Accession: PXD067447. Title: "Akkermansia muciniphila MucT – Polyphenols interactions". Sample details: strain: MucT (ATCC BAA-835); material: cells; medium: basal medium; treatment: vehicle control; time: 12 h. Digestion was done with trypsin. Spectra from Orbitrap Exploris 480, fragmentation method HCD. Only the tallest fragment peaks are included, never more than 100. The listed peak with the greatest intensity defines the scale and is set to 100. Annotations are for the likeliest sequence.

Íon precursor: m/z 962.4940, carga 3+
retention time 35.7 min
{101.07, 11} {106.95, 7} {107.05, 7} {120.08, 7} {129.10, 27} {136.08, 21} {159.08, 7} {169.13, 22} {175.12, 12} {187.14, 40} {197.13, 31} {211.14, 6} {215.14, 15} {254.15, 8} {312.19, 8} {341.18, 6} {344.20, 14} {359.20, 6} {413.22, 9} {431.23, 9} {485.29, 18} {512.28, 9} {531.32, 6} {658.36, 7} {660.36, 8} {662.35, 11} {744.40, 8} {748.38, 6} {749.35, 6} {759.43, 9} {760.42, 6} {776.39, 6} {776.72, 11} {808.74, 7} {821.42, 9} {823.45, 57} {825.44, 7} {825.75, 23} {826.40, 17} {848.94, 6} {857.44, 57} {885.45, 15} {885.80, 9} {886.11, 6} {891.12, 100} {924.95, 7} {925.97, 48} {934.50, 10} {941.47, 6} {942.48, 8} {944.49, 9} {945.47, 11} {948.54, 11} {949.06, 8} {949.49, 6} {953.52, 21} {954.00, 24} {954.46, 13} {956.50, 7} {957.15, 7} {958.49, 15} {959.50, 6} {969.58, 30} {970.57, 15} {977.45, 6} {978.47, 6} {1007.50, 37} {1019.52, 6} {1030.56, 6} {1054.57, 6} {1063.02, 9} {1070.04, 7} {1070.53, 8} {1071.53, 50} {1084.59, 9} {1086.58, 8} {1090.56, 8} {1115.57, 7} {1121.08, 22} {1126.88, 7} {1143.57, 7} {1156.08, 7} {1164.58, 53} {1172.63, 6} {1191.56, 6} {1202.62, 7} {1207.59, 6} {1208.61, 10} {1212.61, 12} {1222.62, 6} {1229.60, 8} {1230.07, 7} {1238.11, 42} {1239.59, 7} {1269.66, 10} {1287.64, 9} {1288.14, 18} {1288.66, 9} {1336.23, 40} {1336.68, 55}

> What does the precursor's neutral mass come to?
With 1.00728 as the proton mass, (m/z − 1.00728) × 3 = 2884.460 Da.

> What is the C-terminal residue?
That is arginine (R).

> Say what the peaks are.
101.07 Imm-Q, 120.08 Imm-F, 136.08 Imm-Y, 175.12 y_1, 187.14 a_2, 197.13 b_2-H2O, 215.14 b_2, 312.19 b_3, 344.20 internal PVF, 431.23 internal PVFS, 658.36 internal PVFSVQ, 744.40 y_13++, 823.45 y_6, 857.44 y_15++, 891.12 y_23+++, 925.97 y_16++, 956.50 p-H2O+++, 1007.50 y_17++, 1063.02 y_18-NH3++, 1071.53 y_18++, 1121.08 y_19++, 1156.08 y_20-NH3++, 1164.58 y_20++, 1172.63 b_10, 1229.60 y_21-NH3++, 1238.11 y_21++, 1269.66 b_11, 1287.64 y_22++, 1288.14 y_22++ 13C

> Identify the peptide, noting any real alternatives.
- TLPVFSVQYHPEAAPGPRDPQYLFR (99%)